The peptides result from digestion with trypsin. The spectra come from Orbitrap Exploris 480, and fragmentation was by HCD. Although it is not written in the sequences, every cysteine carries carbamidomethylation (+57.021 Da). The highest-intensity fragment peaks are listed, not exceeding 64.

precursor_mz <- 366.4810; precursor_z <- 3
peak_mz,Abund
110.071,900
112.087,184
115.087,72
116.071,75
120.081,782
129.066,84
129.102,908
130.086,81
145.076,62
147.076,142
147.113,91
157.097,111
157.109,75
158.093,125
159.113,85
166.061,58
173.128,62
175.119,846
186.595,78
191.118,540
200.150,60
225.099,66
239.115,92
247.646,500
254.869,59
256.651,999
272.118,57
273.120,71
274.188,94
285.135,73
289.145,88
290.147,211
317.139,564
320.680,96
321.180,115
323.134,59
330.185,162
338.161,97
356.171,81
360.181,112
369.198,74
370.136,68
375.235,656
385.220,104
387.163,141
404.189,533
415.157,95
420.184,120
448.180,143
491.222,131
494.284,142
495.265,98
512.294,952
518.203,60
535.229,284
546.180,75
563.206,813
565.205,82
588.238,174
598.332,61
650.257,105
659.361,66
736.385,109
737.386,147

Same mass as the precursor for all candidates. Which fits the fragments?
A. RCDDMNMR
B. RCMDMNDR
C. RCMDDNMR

Final answer: B, RCMDMNDR.

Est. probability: 99%
Annotation: y1 +R at 175.12 | y2 +D at 290.15 | y3 +N at 404.19 | y4 +M at 535.23 | y5 +D at 650.26 | b2 +RC at 317.14 | b3 +M at 448.18 | b4 +D at 563.21 | y1-H2O at 157.11 | y1-NH3 at 158.09 | y2-NH3 at 273.12 | y3-NH3 at 387.16 | y4-NH3 at 518.20 | b4-NH3 at 546.18 | a2 at 289.15 | a3 at 420.18 | R-NH3 immonium at 112.09